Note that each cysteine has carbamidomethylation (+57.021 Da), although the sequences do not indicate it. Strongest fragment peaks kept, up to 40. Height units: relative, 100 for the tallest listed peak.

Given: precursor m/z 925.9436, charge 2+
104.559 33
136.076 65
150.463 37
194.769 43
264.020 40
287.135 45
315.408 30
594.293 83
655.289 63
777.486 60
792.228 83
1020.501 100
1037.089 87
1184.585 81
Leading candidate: TNAFAYYPLTDFSGQR
Reliability: 60%
Other possibilities: none in contention
Matched peaks: y5 at 594.293, y9 at 1020.501, b3 at 287.135, Y immonium at 136.076

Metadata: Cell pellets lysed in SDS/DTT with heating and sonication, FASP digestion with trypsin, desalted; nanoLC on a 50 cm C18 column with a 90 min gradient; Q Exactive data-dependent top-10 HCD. Recorded for this sample: material: cell pellet. Digestion protease: trypsin. Mass spectrometer: Q Exactive.